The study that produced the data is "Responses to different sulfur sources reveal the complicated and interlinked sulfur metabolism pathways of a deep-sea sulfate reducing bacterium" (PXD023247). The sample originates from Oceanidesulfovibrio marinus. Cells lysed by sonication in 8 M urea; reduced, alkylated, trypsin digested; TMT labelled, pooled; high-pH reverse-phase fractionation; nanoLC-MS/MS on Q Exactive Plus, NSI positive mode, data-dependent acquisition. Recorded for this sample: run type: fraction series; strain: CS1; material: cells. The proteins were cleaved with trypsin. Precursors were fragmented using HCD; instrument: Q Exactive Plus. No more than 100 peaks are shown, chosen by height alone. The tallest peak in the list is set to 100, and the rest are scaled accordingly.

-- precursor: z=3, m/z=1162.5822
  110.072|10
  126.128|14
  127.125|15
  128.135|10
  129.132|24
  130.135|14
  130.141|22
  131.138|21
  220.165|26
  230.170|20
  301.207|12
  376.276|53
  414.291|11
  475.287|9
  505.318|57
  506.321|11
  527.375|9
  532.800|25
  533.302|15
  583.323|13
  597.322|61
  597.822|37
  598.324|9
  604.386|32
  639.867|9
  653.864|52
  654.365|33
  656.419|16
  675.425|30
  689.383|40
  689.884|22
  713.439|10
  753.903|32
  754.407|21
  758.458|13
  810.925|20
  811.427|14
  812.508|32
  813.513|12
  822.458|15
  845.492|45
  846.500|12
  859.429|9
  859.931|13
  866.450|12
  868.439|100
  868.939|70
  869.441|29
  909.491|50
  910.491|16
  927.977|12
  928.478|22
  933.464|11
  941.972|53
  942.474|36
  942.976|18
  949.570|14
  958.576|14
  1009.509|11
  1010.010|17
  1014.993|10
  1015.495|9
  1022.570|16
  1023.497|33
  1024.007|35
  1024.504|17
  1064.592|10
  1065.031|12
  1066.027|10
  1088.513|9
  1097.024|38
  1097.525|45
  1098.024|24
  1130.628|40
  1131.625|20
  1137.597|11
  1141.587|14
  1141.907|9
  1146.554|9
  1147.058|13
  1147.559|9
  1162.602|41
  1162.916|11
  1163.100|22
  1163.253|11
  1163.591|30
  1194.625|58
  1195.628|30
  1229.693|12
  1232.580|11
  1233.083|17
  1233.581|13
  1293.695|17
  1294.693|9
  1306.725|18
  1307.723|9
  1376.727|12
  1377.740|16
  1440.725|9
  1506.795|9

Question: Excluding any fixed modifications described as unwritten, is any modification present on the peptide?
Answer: Yes. Modification list: a TMT 6/10/11-plex tag on the N-terminus, oxidation on M17, oxidation on M23 and a TMT 6/10/11-plex tag on K27.

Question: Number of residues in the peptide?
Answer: 27 residues long.

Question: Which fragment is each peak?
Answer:
y1 +K[TMT6plex]: 376.276
y2 +E: 505.318
y3 +V: 604.386
y4 +A: 675.425
y5 +M[Oxidation]: 822.458
y6 +S: 909.491
y7 +I: 1022.570
y8 +D: 1137.597
y9 +G: 1194.625
y10 +V: 1293.695
y11 +M[Oxidation]: 1440.725
b1 +[TMT6plex]-A: 301.207
b2 +I: 414.291
b3 +L: 527.375
b4 +E: 656.419
b5 +G: 713.439
b6 +V: 812.508
b7 +H: 949.570
b7²⁺: 475.287
b8 +D: 1064.592
b8²⁺: 532.800
b9²⁺ +E: 597.322
b10 +L: 1306.725
b10²⁺: 653.864
b11²⁺ +A: 689.383
b12 +E: 1506.795
b12²⁺: 753.903
b13²⁺ +N: 810.925
b14²⁺ +D: 868.439
b15²⁺ +F: 941.972
b16²⁺ +Y: 1023.497
b17²⁺ +M[Oxidation]: 1097.024
b18²⁺ +V: 1146.554
b20²⁺ +GD: 1232.580
y5-CH4SO: 758.458
y6-CH4SO: 845.492
y7-CH4SO: 958.576
y9-CH4SO: 1130.628
y10-CH4SO: 1229.693
y11-CH4SO: 1376.727
b14-H2O²⁺: 859.429
b14-NH3²⁺: 859.931
b16-NH3²⁺: 1014.993
b17-NH3²⁺: 1088.513
Imm-H: 110.072
whole tag: 230.170
reporter ion: 126.128
reporter ion: 127.125
reporter ion: 128.135
reporter ion: 129.132
reporter ion: 130.135
reporter ion: 130.141
reporter ion: 131.138
y2 13C: 506.321
b8²⁺ 13C: 533.302
b9²⁺ 13C: 597.822
b9²⁺ 13C2: 598.324
b10²⁺ 13C: 654.365
b11²⁺ 13C: 689.884
b12²⁺ 13C: 754.407
b13²⁺ 13C: 811.427
b6 13C: 813.513
y6-CH4SO 13C: 846.500
b14²⁺ 13C: 868.939
b14²⁺ 13C2: 869.441
y6 13C: 910.491
b15²⁺ 13C: 942.474
b15²⁺ 13C2: 942.976
b16-NH3²⁺ 13C: 1015.495
b16²⁺ 13C: 1024.007
b16²⁺ 13C2: 1024.504
b17²⁺ 13C: 1097.525
b17²⁺ 13C2: 1098.024
y9-CH4SO 13C: 1131.625
b18²⁺ 13C: 1147.058
b18²⁺ 13C2: 1147.559
y9 13C: 1195.628
b20²⁺ 13C: 1233.083
b20²⁺ 13C2: 1233.581
y10 13C: 1294.693
b10 13C: 1307.723
y11-CH4SO 13C: 1377.740

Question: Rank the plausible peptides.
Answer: {"[TMT6plex]-AILEGVHDELAENDFYM[Oxidation]VGDISM[Oxidation]AVEK[TMT6plex]": "very strong, 99%"}